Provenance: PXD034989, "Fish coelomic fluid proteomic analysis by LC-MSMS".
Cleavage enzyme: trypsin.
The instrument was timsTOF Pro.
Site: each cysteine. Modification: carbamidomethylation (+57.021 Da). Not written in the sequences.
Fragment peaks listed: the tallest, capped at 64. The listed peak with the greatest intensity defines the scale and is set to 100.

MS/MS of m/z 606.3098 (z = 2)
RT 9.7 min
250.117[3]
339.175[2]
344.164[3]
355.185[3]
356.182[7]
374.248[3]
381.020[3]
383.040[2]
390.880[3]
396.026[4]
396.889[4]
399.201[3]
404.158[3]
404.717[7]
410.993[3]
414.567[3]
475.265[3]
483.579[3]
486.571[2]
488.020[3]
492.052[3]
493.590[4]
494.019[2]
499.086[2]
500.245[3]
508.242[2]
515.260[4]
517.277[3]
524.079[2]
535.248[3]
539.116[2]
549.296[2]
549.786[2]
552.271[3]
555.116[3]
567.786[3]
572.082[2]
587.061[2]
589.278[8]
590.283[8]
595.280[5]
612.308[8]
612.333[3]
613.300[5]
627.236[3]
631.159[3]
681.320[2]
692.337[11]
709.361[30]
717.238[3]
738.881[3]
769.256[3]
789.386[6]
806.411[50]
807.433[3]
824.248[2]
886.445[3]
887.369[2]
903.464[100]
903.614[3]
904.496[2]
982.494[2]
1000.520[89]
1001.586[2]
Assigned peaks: y4 (515.260), y5 (612.308), y6 (709.361), y6 2+ (355.185), y7 (806.411), y8 (903.464), y9 (1000.520), y10 2+ (549.296), y5-NH3 (595.280), y6-NH3 (692.337), y7-NH3 (789.386), y8-NH3 (886.445), internal PPPPQ (517.277), internal PPPQD (535.248)
Putative peptide: NPPPPPPPQDR [0.99]
Modifications: none
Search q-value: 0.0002
From protein: Serotransferrin (LOC113115492, A0A6P6R004)
Precursor neutral mass: 1210.605 Da
Order taken from the database: P8-R11